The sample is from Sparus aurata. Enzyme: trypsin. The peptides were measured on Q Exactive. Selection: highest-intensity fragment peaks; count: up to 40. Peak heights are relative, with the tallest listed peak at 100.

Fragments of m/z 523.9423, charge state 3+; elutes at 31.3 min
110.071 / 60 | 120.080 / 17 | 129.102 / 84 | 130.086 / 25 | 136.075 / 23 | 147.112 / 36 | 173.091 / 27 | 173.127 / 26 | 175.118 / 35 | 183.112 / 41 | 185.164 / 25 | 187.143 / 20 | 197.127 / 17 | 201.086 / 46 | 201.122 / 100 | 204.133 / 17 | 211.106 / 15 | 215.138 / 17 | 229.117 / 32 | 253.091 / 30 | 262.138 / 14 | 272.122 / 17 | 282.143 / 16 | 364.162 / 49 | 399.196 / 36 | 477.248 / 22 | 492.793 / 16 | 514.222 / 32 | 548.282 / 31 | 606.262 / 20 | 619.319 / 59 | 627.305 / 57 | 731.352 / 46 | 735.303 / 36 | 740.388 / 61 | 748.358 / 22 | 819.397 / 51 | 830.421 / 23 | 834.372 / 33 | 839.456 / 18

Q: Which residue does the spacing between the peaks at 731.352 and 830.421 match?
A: The gap amounts to 99.069; the matching residue is valine (V) at residue mass 99.068.

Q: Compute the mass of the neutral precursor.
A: 1568.805 Da, the result of (m/z minus 1.00728) times 3.

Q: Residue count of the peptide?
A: Its length is 14 residues.

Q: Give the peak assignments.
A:
110.071 → imm. H
129.102 → y1-H2O
130.086 → y1-NH3
147.112 → y1
183.112 → b2-NH3
262.138 → y2
272.122 → int AAE
399.196 → y3
514.222 → y4
627.305 → y5
731.352 → b7
740.388 → y6
830.421 → b8
839.456 → y7

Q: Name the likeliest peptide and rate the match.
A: KAAETTEVLLDHDK
Chance of being right: 0.99

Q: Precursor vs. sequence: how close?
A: The expected m/z is 523.9421, making the error +0.3 ppm.